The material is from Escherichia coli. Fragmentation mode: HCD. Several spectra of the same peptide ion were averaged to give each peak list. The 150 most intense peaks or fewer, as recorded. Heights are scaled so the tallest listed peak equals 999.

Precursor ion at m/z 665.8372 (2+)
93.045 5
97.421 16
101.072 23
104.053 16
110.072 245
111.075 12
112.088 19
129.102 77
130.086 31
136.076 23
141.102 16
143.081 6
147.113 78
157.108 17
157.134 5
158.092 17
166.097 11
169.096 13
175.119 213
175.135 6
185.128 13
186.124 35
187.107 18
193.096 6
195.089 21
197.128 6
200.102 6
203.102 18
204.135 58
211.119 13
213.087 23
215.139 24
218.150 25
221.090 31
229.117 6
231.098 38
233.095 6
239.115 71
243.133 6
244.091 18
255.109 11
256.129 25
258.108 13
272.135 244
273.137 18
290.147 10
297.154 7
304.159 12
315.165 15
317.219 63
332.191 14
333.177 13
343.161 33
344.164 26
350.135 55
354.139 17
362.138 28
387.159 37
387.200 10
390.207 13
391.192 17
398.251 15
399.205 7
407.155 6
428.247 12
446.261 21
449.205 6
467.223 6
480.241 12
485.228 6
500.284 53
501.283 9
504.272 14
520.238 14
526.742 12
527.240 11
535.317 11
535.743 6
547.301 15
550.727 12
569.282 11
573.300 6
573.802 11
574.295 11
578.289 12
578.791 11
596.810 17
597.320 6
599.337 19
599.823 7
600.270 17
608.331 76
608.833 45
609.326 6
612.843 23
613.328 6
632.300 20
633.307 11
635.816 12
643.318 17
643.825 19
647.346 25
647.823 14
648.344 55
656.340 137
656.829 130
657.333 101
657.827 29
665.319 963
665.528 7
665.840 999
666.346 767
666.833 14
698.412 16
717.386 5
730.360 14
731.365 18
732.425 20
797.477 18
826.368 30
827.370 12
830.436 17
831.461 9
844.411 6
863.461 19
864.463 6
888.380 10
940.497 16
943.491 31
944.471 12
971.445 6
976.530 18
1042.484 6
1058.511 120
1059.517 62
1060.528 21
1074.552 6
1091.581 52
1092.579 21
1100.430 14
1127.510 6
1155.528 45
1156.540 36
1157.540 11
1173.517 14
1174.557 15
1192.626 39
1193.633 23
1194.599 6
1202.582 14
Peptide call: HTDIMK[+58.0055]TEGLK
How sure: 98%
Calculated monoisotopic mass: 1329.6599 Da
Bonds covered: 6 of 10
Order not shown by the fragments: H1-T2, M5-T7, G9-L10
Peaks accounted for: 104.053 is immonium M; 110.072 is immonium H; 111.075 is immonium H M+1; 129.102 is y1-H2O+; 130.086 is y1-NH3+; 147.113 is y1+; 211.119 is a2+; 239.115 is b2+; 317.219 is y3+; 354.139 is b3+; 428.247 is y4-H2O+; 446.261 is y4+; 467.223 is b4+; 656.829 is precursor-H2O++; 657.333 is precursor-H2O++ M+1; 657.827 is precursor-H2O++ M+2; 665.840 is precursor++; 666.346 is precursor++ M+1; 1074.552 is y9-H2O+